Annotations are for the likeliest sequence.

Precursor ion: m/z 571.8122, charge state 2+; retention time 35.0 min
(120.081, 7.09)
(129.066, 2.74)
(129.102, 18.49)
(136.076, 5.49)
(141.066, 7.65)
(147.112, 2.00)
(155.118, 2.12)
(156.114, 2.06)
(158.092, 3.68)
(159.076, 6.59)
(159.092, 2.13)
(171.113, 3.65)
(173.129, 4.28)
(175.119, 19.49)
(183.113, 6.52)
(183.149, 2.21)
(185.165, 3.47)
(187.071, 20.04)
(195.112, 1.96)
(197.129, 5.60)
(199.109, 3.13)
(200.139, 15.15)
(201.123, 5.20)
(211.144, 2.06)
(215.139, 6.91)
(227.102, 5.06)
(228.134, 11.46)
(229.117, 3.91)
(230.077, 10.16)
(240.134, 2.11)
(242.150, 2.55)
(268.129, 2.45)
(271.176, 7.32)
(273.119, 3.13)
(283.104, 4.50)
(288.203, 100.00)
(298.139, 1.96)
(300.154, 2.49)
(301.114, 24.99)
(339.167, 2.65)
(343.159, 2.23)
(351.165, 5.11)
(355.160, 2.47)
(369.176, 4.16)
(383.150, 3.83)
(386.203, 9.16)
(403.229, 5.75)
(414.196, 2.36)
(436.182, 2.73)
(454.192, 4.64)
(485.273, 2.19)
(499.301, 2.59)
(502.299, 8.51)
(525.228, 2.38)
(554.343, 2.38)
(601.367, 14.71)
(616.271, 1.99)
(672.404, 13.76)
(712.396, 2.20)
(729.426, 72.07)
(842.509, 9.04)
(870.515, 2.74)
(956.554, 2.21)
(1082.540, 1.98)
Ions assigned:
175.119: y1
288.203: y2
403.229: y3
502.299: y4
601.367: y5
672.404: y6
729.426: y7
842.509: y8
956.554: y9
187.071: b2
301.114: b3
414.196: b4
158.092: y1-NH3
271.176: y2-NH3
386.203: y3-NH3
485.273: y4-NH3
712.396: y7-NH3
283.104: b3-H2O
454.192: b5-NH3
525.228: b6-NH3
159.076: a2
273.119: a3
129.066: int GA
171.113: int LG
200.139: int NL-CO
201.123: int DL-CO
228.134: int NL
229.117: int DL
230.077: int DN
242.150: int LGA
343.159: int DNL
Suggested sequence: ADNLGAVVDLR, 0.99
PTMs: none; Molecular formula: C48H83N15O17; Precursor error: +0.6 ppm; Intensity explained: 75%; Cleavages seen: 9 of 10; Observed mass: 1141.610 Da; Residues the ladder does not order: A1-D2

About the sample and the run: Experimental condition: organism: Alternaria alternata; material: resting conidia. The digesting enzyme was trypsin. The experiment used Q Exactive as its mass spectrometer.